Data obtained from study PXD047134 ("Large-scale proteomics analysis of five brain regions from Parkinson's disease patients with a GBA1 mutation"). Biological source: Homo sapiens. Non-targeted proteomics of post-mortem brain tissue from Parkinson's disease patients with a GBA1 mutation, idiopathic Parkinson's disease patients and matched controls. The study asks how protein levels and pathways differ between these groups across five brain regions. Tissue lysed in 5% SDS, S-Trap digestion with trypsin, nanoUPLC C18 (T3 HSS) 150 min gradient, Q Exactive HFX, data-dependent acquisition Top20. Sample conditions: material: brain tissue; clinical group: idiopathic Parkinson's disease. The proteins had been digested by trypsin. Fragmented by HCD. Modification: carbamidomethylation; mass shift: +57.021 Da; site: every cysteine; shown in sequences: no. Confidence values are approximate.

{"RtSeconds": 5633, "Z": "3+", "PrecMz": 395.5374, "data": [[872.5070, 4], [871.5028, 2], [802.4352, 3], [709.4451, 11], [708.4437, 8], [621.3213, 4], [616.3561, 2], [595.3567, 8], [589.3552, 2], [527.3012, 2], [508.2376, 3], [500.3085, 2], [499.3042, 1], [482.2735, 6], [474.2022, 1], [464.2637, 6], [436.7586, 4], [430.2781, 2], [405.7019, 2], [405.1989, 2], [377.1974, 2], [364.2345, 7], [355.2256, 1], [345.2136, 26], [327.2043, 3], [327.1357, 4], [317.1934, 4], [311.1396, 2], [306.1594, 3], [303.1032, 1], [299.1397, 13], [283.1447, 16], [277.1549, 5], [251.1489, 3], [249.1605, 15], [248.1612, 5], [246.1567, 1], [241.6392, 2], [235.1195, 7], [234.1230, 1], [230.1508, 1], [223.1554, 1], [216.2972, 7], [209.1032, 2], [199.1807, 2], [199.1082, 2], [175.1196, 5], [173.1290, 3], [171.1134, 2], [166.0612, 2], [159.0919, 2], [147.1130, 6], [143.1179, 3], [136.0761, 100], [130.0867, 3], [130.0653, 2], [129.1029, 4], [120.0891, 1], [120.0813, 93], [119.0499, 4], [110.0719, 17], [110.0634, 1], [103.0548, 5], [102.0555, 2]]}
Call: SSAHWWLAAR
Probability: 0.90
Modifications: none
Molecular formula: C55H77N17O13
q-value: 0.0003
Protein: NCK-interacting protein with SH3 domain (NCKIPSD, Q9NZQ3)
Residues: 30-39
Organism: Homo sapiens
Observed mass: 1183.590 Da
Order not shown by the fragments: S1-H4
Explained peaks:
ion	m/z
immonium H	110.0719
immonium W	159.0919
y1	175.1196
y2	246.1567
y3	317.1934
y4	430.2781
y5	616.3561
y6	802.4352